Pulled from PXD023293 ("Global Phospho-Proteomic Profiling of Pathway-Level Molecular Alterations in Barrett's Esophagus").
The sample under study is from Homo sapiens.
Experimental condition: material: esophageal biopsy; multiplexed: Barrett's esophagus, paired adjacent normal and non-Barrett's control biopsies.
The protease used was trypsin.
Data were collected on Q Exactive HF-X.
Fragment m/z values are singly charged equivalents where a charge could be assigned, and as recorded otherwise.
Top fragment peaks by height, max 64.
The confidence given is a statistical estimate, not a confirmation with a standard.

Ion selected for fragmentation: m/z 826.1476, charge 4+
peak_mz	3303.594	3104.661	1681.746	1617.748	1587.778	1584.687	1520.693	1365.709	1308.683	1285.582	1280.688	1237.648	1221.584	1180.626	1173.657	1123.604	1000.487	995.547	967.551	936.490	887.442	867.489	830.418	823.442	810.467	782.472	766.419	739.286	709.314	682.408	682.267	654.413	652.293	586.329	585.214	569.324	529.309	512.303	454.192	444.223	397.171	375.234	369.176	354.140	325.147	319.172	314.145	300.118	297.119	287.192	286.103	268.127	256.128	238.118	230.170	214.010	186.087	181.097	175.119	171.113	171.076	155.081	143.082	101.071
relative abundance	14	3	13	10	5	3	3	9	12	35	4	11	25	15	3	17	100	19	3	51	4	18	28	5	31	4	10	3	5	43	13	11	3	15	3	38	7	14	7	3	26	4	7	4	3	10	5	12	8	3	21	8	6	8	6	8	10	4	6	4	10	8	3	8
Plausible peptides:
- [+229.1629]-GPQGLQGQQGGAGPTGPP[+15.9949]GEP[+15.9949]GDP[+15.9949]GPM[+15.9949]GPIGSR: tentative, 45%
- [+229.1629]-GPQGLQGQQGGAGPTGPP[+15.9949]GEP[+15.9949]GDP[+15.9949]GP[+15.9949]MGPIGSR: speculative, 25%
Too few site-determining ions to place the modification firmly.
Observed mass: 3300.561 Da
Fragment assignments (first sequence): 1000.487 -> y10; 936.490 -> y10-64; 682.408 -> b5; 569.324 -> b4; 1285.582 -> y13; 810.467 -> b6; 830.418 -> y8; 397.171 -> int(PP[+15.9949]GE); 1221.584 -> y13-64; 286.103 -> int(P[+15.9949]GD); 995.547 -> b8; 867.489 -> b7; 1123.604 -> b9; 586.329 -> y6; 1180.626 -> b10; 512.303 -> b3; 1681.746 -> y17; 300.118 -> int(P[+15.9949]GE); 1308.683 -> b12; 1237.648 -> b11; 654.413 -> a5; 1617.748 -> y17-64; 766.419 -> y8-64; 319.172 -> y3; 186.087 -> int(QG); 171.076 -> int(P[+15.9949]G); 1365.709 -> b13; 238.118 -> int(GPT-18); 101.071 -> immonium Q; 155.081 -> int(GP); 268.127 -> int(GPP[+15.9949]); 529.309 -> y5; 369.176 -> int(TGPP[+15.9949]); 175.119 -> y1; 256.128 -> int(GPT); 230.170 -> whole tag; 314.145 -> int(QGQ); 823.442 -> y9-64; 782.472 -> a6; 887.442 -> y9; 1280.688 -> a12; 171.113 -> int(GL); 444.223 -> y9^2+; 143.082 -> int(P[+15.9949]G-28); 585.214 -> int(P[+15.9949]GEP[+15.9949]GD); 1520.693 -> y16-64; 1584.687 -> y16; 967.551 -> a8; 287.192 -> b1